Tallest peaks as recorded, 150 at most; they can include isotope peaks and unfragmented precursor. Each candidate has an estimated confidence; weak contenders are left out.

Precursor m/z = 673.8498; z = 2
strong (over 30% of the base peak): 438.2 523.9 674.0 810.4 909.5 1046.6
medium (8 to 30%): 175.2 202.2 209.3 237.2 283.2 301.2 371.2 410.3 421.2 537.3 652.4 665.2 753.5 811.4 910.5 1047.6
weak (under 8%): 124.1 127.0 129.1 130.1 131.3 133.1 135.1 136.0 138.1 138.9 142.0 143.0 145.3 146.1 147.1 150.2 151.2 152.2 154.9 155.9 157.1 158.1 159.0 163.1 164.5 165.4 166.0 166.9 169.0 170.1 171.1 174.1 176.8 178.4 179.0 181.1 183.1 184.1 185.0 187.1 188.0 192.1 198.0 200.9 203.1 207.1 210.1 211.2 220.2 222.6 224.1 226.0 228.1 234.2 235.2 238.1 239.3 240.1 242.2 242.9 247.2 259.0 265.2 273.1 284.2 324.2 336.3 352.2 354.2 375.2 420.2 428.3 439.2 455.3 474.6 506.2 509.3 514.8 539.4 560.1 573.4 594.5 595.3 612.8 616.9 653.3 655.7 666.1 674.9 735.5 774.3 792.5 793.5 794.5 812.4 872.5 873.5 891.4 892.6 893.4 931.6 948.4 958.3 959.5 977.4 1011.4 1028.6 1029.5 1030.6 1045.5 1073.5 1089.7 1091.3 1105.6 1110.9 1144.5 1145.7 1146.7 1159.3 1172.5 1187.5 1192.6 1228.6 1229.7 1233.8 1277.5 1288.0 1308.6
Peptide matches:
#1 NSVHVGTGSHPVR, probability 99%
Calculated monoisotopic mass: 1345.6851 Da; Backbone bonds with an ion: 10 of 12; Source protein: Methionyl-tRNA formyltransferase (fmt, A0QWU2); Location: 270-282; Precursor neutral mass: 1345.685 Da; Residues the ladder does not order: S9-H10, P11-V12
Fragment assignments:
  810.4 y8
  909.5 y9
  438.2 b4
  523.9 y10^2
  1046.6 y10
  811.4 y8 isotope
  371.2 y3
  202.2 b2
  175.2 y1
  910.5 y9 isotope
  537.3 b5
  652.4 y6
  283.2 b3-H2O
  1047.6 y10 isotope
  301.2 b3
  421.2 b4-NH3
  753.5 y7
  410.3 a4
  509.3 a5
  573.4 y11^2
  616.9 y12^2
  439.2 b4 isotope
  793.5 y8-NH3
  792.5 y8-H2O
  184.1 b2-H2O
  455.3 y9^2
  354.2 y3-NH3
  420.2 b4-H2O
  653.3 y6 isotope
  595.3 y5
  174.1 a2
  1145.7 y11
  1029.5 y10-NH3
  794.5 y8-NH3 isotope
  1030.6 y10-NH3 isotope
  1146.7 y11 isotope

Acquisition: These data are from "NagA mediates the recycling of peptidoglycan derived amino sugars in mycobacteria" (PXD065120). Organism: Mycolicibacterium smegmatis. Experimental condition: material: whole cells; medium: Middlebrook 7H9; time: mid-exponential phase (OD600 0.8); genotype: wild type. The digest was prepared with trypsin. The mass spectrometer used for acquisition was Orbitrap Fusion. Fragment m/z values are accurate only to about 0.5.